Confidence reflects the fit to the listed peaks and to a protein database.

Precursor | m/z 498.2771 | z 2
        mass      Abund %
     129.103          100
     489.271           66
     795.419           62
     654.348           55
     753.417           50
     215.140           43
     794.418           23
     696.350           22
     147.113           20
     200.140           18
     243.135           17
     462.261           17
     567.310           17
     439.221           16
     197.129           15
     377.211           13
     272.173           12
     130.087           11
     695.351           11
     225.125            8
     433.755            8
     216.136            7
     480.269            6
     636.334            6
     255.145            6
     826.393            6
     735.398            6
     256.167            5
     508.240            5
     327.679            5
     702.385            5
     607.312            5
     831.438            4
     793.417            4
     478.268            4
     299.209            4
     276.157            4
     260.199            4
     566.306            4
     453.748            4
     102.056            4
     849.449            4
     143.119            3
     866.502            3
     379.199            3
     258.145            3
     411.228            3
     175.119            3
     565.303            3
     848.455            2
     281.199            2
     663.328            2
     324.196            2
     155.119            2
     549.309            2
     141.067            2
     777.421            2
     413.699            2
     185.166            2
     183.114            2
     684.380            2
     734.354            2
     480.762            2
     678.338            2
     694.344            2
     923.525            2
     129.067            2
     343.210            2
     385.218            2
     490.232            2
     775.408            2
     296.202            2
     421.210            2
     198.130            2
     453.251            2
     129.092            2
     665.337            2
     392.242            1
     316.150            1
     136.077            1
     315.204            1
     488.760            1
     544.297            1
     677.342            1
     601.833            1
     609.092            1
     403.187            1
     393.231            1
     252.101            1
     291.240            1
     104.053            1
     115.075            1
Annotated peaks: y1 at 147.11, y2 at 276.16, y3 at 439.22, y4 at 567.31, y5 at 654.35, y5 2+ at 327.68, y6 at 753.42, y6 2+ at 377.21, y7 at 866.50, y7 2+ at 433.76, b2 at 243.14, y1-H2O at 129.10, y1-NH3 at 130.09, y2-H2O at 258.15, y3-H2O at 421.21, y4-H2O at 549.31, y5-H2O at 636.33, b2-H2O at 225.13, b3-H2O at 324.20, b4-H2O at 411.23, b6-H2O at 702.39, a1 at 102.06, a2 at 215.14, precursor-H2O 2+ at 489.27, int SK at 216.14, int VSK at 315.20, int SKY at 379.20, int SKYE at 508.24, imm Y at 136.08
Putative IDs:
1. ELVSKYEK (firm, 99%)
Modified residues: none; Precursor error: +6.2 ppm; Share of listed intensity explained: 60%; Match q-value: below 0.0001; Protein's organism: Methanococcus maripaludis
Looks chimeric with: AKVESSMLK (2+), giving b2 at 200.14, y2 at 260.20, b3 at 299.21, y4 at 478.27, y5 at 565.30, y6 at 694.34, y7 at 793.42

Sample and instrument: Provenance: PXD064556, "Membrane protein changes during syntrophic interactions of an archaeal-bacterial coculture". The study's record names Nitratidesulfovibrio vulgaris str. Hildenborough and Methanococcus maripaludis S2. Sample conditions: material: whole cells; medium: CCMA medium, anaerobic, 37 °C; time: stationary phase. The protein sample was treated with trypsin for digestion. Acquired on Orbitrap Exploris 480 with HCD.